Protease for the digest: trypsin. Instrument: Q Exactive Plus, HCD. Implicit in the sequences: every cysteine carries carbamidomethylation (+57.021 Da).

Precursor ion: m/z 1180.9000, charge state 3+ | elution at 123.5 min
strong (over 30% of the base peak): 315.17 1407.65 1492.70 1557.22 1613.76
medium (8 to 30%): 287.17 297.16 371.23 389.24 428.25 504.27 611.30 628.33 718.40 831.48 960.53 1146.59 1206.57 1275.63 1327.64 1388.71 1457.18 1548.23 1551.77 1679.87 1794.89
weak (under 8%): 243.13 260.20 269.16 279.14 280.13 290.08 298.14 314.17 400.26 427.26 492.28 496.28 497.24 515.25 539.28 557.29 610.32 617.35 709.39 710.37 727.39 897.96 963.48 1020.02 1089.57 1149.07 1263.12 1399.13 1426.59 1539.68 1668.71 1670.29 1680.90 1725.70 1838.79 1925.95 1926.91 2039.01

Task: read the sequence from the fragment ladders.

The uncharged mass of the precursor at m/z 1180.9000 (3+) is 3539.678 Da.

Series: y; read from: C-terminus; start: water plus a proton (19.018):
y2 260.20: +241.18 = a gap that may be K + L/I (this step gives no order)
y3 389.24: +129.04 = E
y4 504.27: +115.03 = D
y5 617.35: +113.08 = L/I
y6 718.40: +101.05 = T
y7 831.48: +113.08 = L/I
y8 960.53: +129.05 = E
y9 1089.57: +129.04 = E
y10 1146.59: +57.02 = G
y11 1275.63: +129.04 = E
y12 1388.71: +113.08 = L/I
y13 1551.77: +163.06 = Y
y14 1679.87: +128.10 = K
y15 1794.89: +115.02 = D
y16 1925.95: +131.06 = M
Last y -> MH+ (whole peptide): 1614.74 = a gap, left open

For the b series, read from the N-terminus and start from a proton (1.007):
b ion 315.17: +314.16 = a gap that may be K + W (this step gives no order)
b ion 428.25: +113.08 = L/I
b ion 557.29: +129.04 = E
b ion 628.33: +71.04 = A
b ion 727.39: +99.06 = V

b 727.39 plus y 1925.95 differs from the neutral mass plus two protons by 888.35 = a gap, left open

Reading, N- to C-terminus: [gap 314.16]LEAV[gap 888.35]MDKYLEGEELTLDE[gap 241.18] (unresolved stretches are given as masses). I and L are not distinguished.

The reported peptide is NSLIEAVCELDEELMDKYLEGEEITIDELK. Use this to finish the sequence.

NSL weighs 314.159, for the gap of 314.16.
C(cam)ELDEEL weighs 888.353, for the gap of 888.35.
LK weighs 241.179, for the gap of 241.18.
Calculated mass 3539.679 Da; observed 3539.678 Da.

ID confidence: 0.99
Assigned peaks: {"315.17": "b3", "1557.22": "y26++", "1407.65": "y23++", "1492.70": "y25++", "1613.76": "y27++", "1457.18": "y24++", "1146.59": "y10", "297.16": "b3-H2O", "428.25": "b4", "718.40": "y6", "1275.63": "y11", "1388.71": "y12", "504.27": "y4", "1548.23": "y26-H2O++", "287.17": "a3", "1551.77": "y13", "628.33": "b6", "389.24": "y3", "1679.87": "y14", "1206.57": "y20++", "831.48": "y7", "960.53": "y8", "371.23": "y3-H2O", "611.30": "b6-NH3", "1327.64": "y22++", "1794.89": "y15", "557.29": "b5", "260.20": "y2", "1263.12": "y21++", "1399.13": "y23-NH3++", "617.35": "y5", "298.14": "b3-NH3", "1925.95": "y16", "2039.01": "y17", "314.17": "int IEA", "710.37": "b7-NH3", "727.39": "b7", "1149.07": "y19++", "243.13": "int IE", "1089.57": "y9", "1670.29": "y28++", "610.32": "b6-H2O", "1020.02": "y17++", "963.48": "y16++", "539.28": "b5-H2O", "709.39": "b7-H2O", "400.26": "a4", "427.26": "int LIEA", "897.96": "y15++", "290.08": "int CE"}